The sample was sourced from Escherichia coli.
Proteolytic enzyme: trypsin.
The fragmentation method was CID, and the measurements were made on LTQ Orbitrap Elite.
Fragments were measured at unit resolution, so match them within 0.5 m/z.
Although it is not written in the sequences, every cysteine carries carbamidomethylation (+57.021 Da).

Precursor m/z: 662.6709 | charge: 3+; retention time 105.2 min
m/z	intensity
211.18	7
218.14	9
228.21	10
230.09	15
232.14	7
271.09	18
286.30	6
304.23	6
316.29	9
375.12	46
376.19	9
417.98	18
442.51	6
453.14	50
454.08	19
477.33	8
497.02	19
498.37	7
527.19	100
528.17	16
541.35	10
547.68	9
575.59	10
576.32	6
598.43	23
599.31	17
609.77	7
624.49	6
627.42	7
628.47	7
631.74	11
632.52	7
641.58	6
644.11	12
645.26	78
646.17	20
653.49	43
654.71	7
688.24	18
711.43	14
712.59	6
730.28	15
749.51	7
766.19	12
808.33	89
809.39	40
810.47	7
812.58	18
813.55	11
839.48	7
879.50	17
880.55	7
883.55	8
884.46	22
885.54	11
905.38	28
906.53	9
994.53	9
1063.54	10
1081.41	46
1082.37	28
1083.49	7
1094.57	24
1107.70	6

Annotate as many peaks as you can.
- 218.14: y2
- 375.12: b3
- 376.19: b3 M+1
- 453.14: y9^2
- 497.02: y10^2
- 527.19: y5
- 528.17: y5 M+1
- 541.35: b9^2
- 598.43: y6
- 653.49: b5
- 711.43: y7
- 712.59: y7 M+1
- 730.28: b13^2
- 766.19: b6
- 808.33: y8
- 809.39: y8 M+1
- 879.50: b7
- 880.55: b7 M+1
- 905.38: y9
- 906.53: y9 M+1
- 994.53: b8
- 1081.41: b9
- 1082.37: b9 M+1
- 1107.70: y11

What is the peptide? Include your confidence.
#1 MDKYDLLDSPPLAPPDAK - 0.99

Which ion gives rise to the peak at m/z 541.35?
m/z 541.35 is b9^2: the first 9 residues (MDKYDLLDS), charge 2+.